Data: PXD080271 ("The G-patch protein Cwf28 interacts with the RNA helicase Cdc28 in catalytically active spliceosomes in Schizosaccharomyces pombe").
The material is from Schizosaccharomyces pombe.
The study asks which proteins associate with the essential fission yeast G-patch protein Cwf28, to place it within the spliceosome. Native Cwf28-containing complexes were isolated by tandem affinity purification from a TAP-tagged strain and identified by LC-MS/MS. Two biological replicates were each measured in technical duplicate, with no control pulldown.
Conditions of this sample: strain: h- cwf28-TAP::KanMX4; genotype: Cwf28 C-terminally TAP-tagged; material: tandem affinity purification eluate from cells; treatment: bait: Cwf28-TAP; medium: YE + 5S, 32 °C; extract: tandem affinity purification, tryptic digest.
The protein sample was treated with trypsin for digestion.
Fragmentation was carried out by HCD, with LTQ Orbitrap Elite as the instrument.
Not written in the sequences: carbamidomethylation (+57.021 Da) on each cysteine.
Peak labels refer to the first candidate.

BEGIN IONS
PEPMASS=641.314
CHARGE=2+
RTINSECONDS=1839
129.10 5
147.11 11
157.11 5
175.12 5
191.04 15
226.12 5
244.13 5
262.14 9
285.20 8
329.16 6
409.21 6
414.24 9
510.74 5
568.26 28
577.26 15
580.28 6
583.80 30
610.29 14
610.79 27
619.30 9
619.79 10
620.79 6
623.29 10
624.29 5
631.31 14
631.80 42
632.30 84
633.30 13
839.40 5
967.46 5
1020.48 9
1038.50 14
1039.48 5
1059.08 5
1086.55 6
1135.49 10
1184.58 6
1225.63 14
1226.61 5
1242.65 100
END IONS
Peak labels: nothing assigned
Possible sequences: no peptide assigned
Observed mass: 1280.613 Da